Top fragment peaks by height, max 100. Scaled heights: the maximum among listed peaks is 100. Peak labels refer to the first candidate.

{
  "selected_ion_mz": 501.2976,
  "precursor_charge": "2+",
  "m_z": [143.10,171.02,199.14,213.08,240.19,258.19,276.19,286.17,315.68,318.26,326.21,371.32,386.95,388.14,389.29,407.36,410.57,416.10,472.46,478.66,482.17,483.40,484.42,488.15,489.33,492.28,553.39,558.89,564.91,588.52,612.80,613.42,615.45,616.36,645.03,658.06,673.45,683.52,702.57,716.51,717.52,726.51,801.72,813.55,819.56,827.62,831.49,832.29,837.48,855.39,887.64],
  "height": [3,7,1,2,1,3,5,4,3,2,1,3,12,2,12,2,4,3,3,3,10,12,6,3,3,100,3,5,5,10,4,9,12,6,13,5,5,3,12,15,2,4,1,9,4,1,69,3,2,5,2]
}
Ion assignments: y2 = 276.19, y3 = 389.29, y5 = 615.45, y6 = 716.51, y7 = 831.49, b2 = 171.02, b3 = 286.17, b6 = 613.42, b7 = 726.51, b8 = 855.39, y3-H2O = 371.32, y7-H2O = 813.55, b5-H2O = 482.17, b8-H2O = 837.48, a2 = 143.10, p-H2O++ = 492.28, y5 13C = 616.36, y6 13C = 717.52
Potential peptides:
1) GIDTLIIEK [99%]
Mods: none | Chemical formula: C45H80N10O15 | Theoretical neutral mass: 1000.5805 Da | Matched intensity: 66% | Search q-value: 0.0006 | Protein's organism: Staphylococcus aureus | Observed mass: 1000.581 Da | Residues the ladder does not order: G1-I2

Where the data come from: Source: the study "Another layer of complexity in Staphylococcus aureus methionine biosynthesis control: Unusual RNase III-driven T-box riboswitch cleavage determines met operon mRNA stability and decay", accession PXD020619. The biological material was derived from Staphylococcus aureus subsp. aureus str. Newman. Sample conditions: strain: Newman; material: cells; medium: chemically defined medium without methionine; treatment: methionine addition after methionine deprivation; dose: 10 mM methionine. Protease: trypsin. Fragment m/z values are accurate only to about 0.5.